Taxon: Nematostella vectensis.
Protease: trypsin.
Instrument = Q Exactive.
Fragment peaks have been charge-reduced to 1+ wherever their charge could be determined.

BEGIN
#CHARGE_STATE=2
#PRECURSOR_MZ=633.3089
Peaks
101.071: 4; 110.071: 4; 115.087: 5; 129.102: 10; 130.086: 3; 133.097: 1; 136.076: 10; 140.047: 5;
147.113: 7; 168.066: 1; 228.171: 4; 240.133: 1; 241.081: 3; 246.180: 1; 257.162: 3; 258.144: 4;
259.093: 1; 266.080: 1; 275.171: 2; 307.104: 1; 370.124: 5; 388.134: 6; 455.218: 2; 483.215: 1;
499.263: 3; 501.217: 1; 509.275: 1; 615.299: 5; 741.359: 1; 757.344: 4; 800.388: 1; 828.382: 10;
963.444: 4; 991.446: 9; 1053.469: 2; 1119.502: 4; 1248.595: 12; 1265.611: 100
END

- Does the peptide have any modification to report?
  Nope.

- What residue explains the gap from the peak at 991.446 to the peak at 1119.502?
  Peak-to-peak difference 128.056; matches glutamine (Q), residue mass 128.059.

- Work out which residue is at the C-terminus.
  Lysine, K.

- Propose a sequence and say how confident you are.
  RGGLDEEAYQK - 99%

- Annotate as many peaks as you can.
  precursor (1265.61); b8 (828.38); immonium Y (136.08); y1-H2O (129.10); b9 (991.45); y1 (147.11); immonium Q (101.07); y2-NH3 (258.14); b7 (757.34); b10 (1119.50); b5 (499.26); y1-NH3 (130.09); y2-H2O (257.16); y2 (275.17); a8 (800.39); y4 (509.28)

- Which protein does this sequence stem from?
  Ketoreductase domain-containing protein (NEMVEDRAFT_v1g96329, A7RWS5), residues 189 to 199.

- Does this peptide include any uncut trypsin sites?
  1, C-terminal to R1.

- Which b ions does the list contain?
  b5, b7, b8, b9 and b10.